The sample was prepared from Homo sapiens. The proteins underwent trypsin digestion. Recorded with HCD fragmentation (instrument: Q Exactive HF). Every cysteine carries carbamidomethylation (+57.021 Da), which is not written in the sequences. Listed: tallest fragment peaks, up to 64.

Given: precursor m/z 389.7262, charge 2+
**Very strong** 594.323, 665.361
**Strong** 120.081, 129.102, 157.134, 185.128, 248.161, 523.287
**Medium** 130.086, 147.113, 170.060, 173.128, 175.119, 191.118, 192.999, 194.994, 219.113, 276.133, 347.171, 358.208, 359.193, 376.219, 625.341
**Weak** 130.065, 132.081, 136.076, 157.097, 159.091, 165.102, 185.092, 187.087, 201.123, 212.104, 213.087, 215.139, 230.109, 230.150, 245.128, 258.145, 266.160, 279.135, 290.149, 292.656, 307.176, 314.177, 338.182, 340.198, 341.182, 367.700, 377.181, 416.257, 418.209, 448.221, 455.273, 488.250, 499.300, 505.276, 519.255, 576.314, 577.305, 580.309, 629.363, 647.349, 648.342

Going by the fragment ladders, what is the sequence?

Charge 2+ and m/z 389.7262 put the neutral mass of the precursor at 777.438 Da.

Reading from the C-terminal end, the y series starts at water plus a proton (19.018):
y1 147.113: +128.095 = K
y2 248.161: +101.048 = T
y3 376.219: +128.058 = Q
y4 523.287: +147.068 = F
y5 594.323: +71.036 = A
y6 665.361: +71.038 = A
What is left from the last y ion to MH+: 113.08 = L/I

The peptide in the match is IAAFQTK, at 777.438 Da by calculation. Note that the steps do not separate L from I.

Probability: 0.99
Identified fragments:
y6	665.361
y5	594.323
a2	157.134
b2	185.128
y2	248.161
y1-18	129.102
y4	523.287
F immonium	120.081
y3-17	359.193
y3-18	358.208
y1	147.113
int FQ	276.133
y3	376.219
int AFQ	347.171
y1-17	130.086
int AF-28	191.118
int AF	219.113
int AAF	290.149
y6-18	647.349
int AFQT	448.221
int AAFQ	418.209
y2-18	230.150
y5-18	576.314
int FQT	377.181
y4-18	505.276